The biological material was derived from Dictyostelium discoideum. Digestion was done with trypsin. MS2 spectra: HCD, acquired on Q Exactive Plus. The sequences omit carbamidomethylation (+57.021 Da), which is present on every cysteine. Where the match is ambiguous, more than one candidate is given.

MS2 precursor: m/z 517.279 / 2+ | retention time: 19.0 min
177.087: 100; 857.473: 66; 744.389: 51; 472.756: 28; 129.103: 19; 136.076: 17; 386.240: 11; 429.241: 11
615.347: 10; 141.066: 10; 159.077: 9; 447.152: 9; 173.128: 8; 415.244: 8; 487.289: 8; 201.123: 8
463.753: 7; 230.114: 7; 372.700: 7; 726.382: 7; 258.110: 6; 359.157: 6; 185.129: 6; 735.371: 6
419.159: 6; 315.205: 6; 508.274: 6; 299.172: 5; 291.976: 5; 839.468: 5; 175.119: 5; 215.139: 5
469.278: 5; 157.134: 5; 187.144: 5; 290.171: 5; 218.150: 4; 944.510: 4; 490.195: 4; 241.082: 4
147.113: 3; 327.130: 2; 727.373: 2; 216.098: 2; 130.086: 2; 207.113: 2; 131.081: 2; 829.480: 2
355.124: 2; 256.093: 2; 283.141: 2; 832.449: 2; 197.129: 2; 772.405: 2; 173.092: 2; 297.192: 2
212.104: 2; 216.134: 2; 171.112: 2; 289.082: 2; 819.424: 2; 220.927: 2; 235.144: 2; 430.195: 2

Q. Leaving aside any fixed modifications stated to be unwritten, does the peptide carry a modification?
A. No, there is none to report.

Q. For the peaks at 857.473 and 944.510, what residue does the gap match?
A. Gap: 87.037 | Match: serine (S) | Residue mass: 87.032

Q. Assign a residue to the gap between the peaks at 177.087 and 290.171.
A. They sit 113.084 apart, and that matches leucine or isoleucine (L/I) (residue mass 113.084).

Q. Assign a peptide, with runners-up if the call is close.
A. KSVATQEISA - almost certain

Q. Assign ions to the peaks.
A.
mz,ion
159.08,y(2)-H2O
171.11,internal VA
173.09,internal AT
173.13,internal IS-CO
177.09,y(2)
201.12,internal IS
212.10,internal TQ-H2O
216.13,b(2)
230.11,internal TQ
235.14,b(5)-H2O++
258.11,internal QE
290.17,y(3)
297.19,b(3)-H2O
299.17,b(6)-H2O++
315.21,b(3)
359.16,internal TQE
372.70,b(7)++
386.24,b(4)
429.24,b(8)++
430.20,internal ATQE
463.75,b(9)-H2O++
469.28,b(5)-H2O
472.76,b(9)++
487.29,b(5)
508.27,prec-H2O++
615.35,b(6)
726.38,b(7)-H2O
744.39,b(7)
829.48,a(8)
839.47,b(8)-H2O
857.47,b(8)
944.51,b(9)

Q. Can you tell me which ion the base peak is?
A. Peak m/z 177.087 -> y(2): the last 2 residues (SA), charge 1+.